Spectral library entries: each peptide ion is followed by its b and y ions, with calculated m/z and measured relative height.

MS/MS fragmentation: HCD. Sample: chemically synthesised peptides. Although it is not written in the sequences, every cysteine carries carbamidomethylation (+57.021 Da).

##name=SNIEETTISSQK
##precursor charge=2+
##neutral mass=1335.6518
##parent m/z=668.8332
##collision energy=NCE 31
M/Z|norm. int.|label
202.082|999|b2
1022.500|619|y9
893.457|460|y8
449.235|340|y4
764.415|320|y7
1135.584|200|y10
315.166|190|b3
663.367|160|y6
362.203|120|y3
562.320|100|y5
147.113|50|y1
444.209|50|b4
275.171|40|y2
573.251|20|b5
$$$$

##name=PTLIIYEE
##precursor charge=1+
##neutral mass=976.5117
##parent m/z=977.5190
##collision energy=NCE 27
M/Z|norm. int.|label
425.276|999|b4
312.192|519|b3
538.360|490|b5
701.423|230|b6
830.466|110|b7
199.108|70|b2
440.166|60|y3
553.250|50|y4
277.103|30|y2
666.334|20|y5
779.419|10|y6
$$$$

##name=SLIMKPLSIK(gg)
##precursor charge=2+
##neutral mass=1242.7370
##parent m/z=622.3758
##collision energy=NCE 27
M/Z|norm. int.|label
261.156|999|y1
930.544|909|y7
201.123|629|b2
1043.628|599|y8
671.409|480|y5
314.207|440|b3
983.596|420|b9
799.504|390|y6
522.318|300|y8(2+)
374.240|250|y2
783.480|200|b7
461.272|150|y3
670.396|150|b6
870.512|140|b8
445.248|110|b4
465.776|50|y7(2+)
573.343|40|b5
578.860|40|y9(2+)
574.356|30|y4
$$$$

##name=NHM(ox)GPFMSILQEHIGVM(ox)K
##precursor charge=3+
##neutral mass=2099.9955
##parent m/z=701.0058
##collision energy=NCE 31
M/Z|norm. int.|label
252.109|999|b2
450.238|500|y4
147.113|439|y1
1070.566|409|y9
957.482|379|y8
829.424|288|y7
918.360|257|b8
294.148|227|y2
563.322|227|y5
700.287|212|b6
399.145|197|b3
459.683|197|b8(2+)
831.328|182|b7
1031.444|182|b9
700.381|166|y6
535.787|136|y9(2+)
823.426|121|y14(2+)
1270.682|121|y11
1144.528|106|b10
769.848|91|b13(2+)
277.113|76|b5(2+)
350.694|76|y6(2+)
854.900|76|b15(2+)
$$$$

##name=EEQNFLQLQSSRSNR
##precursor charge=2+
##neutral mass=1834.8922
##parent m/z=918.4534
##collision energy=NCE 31
M/Z|norm. int.|label
789.411|999|y13(2+)
853.932|829|y14(2+)
175.119|729|y1
648.262|390|b5
376.194|320|y3
501.194|230|b4
725.381|210|y12(2+)
668.360|170|y11(2+)
889.405|170|b7
289.162|160|y2
387.151|150|b3
594.826|150|y10(2+)
761.346|140|b6
1075.560|140|y9
947.502|120|y8
706.359|110|y6
834.418|110|y7
1661.788|100|b14
259.092|90|b2
538.284|90|y9(2+)
774.376|90|b13(2+)
1188.644|80|y10
619.327|70|y5
1002.489|60|b8
1460.713|50|b12
$$$$

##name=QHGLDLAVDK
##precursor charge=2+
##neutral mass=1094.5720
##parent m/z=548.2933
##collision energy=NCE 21
M/Z|norm. int.|label
830.462|999|y8
266.125|310|b2
545.329|290|y5
484.264|260|y9(2+)
262.140|250|y2
660.356|190|y6
147.113|160|y1
361.208|80|y3
432.245|80|y4
773.440|70|y7
949.474|50|b9
551.257|30|b5
834.447|30|b8
735.378|20|b7
$$$$

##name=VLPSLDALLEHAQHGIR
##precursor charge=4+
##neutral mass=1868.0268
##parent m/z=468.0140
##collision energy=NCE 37
M/Z|norm. int.|label
681.379|999|y6
409.723|689|y7(2+)
818.438|679|y7
947.481|549|y8
610.342|460|y5
482.283|450|y4
1060.565|430|y9
530.786|390|y9(2+)
680.360|380|y12(2+)
345.224|370|y3
213.160|300|b2
175.119|270|y1
622.847|250|y11(2+)
474.244|220|y8(2+)
587.328|200|y10(2+)
780.418|190|y14(2+)
736.902|100|y13(2+)
341.193|80|y6(2+)
1173.649|80|y10
288.203|60|y2
241.645|50|y4(2+)
1359.713|40|y12
273.484|30|y7(3+)
552.965|30|y15(3+)
1244.686|30|y11
354.193|20|y9(3+)
$$$$

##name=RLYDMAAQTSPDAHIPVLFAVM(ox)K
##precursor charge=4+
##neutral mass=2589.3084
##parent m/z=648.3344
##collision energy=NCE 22
M/Z|norm. int.|label
821.437|999|y15(2+)
727.397|779|y13(2+)
750.360|755|b6
770.913|560|y14(2+)
411.202|390|b7(2+)
525.755|292|b9(2+)
679.323|292|b5
375.684|268|b6(2+)
885.466|268|y16(2+)
920.527|244|y8
460.767|219|y8(2+)
548.283|146|b4
475.232|122|b8(2+)
590.647|122|y16(3+)
949.456|122|b8
611.322|97|y5
920.985|97|y17(2+)
485.267|73|y13(3+)
614.326|73|y17(3+)
724.406|73|y6
835.901|49|b15(2+)
464.254|24|y4
547.961|24|y15(3+)
779.359|24|b14(2+)
933.962|24|b17(2+)
$$$$